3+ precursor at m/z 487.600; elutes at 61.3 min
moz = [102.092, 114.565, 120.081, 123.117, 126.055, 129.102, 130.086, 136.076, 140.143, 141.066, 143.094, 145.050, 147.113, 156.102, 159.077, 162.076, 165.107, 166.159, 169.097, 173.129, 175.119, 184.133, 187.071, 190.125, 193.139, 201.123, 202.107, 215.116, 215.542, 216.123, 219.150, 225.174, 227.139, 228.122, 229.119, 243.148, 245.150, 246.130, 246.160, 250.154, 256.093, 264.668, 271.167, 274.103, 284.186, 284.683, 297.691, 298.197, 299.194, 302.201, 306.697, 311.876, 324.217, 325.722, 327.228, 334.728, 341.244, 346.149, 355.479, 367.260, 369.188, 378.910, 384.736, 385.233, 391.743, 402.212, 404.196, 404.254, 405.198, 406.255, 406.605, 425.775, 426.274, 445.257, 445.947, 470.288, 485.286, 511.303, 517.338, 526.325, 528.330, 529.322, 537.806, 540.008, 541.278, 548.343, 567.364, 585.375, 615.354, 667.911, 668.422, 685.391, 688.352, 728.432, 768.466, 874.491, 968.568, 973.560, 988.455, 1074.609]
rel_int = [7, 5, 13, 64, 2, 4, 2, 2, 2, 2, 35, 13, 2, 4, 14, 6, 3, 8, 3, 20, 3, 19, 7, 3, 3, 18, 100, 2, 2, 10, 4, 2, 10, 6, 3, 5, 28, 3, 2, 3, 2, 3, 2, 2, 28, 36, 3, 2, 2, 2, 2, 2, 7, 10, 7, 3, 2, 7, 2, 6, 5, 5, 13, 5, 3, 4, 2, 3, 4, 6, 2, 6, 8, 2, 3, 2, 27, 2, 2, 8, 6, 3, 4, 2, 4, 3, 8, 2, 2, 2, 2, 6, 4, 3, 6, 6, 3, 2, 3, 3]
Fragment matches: 147.113 -> y1 +K | 404.254 -> y3 +KE | 517.338 -> y4 +I | 874.491 -> y7 +DEL | 973.560 -> y8 +V | 1074.609 -> y9 +T | 537.806 -> y9^2+ | 187.071 -> b2 +DA | 274.103 -> b3 +S | 129.102 -> y1-18 | 130.086 -> y1-17 | 256.093 -> b3-18 | 159.077 -> a2
Proposed peptides:
1. DASITVDELIKEK (90%)
Bonds covered: 8 of 12
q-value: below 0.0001
From protein: Multifunctional fusion protein (tsf, D1J791)
Residues: 167-179
Protein's organism: Ectocarpus siliculosus
Neutral mass: 1459.778 Da

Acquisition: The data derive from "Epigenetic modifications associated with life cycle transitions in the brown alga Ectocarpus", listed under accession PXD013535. The sample material stems from Ectocarpus siliculosus. Conditions of this sample: strain: Ec32; material: histones from isolated nuclei; extract: acid-extracted histones, SDS-PAGE gel band, protease digest. The digesting enzyme was trypsin. Data were collected with HCD fragmentation on Q Exactive HF-X.